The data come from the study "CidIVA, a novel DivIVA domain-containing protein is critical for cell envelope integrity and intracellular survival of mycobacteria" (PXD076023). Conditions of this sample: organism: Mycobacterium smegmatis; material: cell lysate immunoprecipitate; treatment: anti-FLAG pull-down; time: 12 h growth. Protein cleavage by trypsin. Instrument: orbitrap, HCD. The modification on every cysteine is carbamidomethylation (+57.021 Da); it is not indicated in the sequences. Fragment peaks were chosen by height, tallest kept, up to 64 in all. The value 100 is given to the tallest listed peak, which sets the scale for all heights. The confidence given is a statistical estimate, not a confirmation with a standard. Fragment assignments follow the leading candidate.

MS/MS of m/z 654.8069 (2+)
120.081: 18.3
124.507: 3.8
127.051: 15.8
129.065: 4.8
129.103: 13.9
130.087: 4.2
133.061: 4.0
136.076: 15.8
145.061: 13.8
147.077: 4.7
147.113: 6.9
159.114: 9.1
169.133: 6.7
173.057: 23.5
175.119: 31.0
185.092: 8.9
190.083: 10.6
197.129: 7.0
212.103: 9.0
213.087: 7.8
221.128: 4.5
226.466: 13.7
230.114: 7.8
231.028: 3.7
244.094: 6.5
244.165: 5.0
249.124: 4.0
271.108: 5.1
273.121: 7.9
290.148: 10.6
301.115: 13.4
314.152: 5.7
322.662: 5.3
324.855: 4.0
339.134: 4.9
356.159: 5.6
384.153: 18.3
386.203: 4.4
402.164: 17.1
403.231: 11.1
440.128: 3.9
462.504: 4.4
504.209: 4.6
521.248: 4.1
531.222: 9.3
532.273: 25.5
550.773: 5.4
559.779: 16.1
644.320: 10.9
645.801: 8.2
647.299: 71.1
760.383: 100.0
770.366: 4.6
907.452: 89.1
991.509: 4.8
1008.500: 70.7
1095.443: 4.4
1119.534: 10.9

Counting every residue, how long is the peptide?
Residue count: 11.

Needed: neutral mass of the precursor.
By the relation M = (m/z − 1.00728) × 2, M is 1307.599 Da.

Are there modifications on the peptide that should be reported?
No, nothing to report.

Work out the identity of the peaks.
F immonium 120.081; a2 145.061; b2 173.057; y1 175.119; int(QT-H2O) 212.103; int(TF-CO) 221.128; int(QT) 230.114; int(DQ) 244.094; int(TF) 249.124; a3 273.121; y2 290.148; b3 301.115; b4-H2O 384.153; y3-NH3 386.203; b4 402.164; y3 403.231; b5-H2O 531.222; y4 532.273; y9-H2O++ 559.779; prec-H2O++ 645.801; y5 647.299; y6 760.383; y7 907.452; y8 1008.500; y9-NH3 1119.534

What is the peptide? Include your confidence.
  GDQTFLDELDR (confidence 0.99)

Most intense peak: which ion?
m/z 760.383 = y6; the last 6 residues (LDELDR), charge 1+.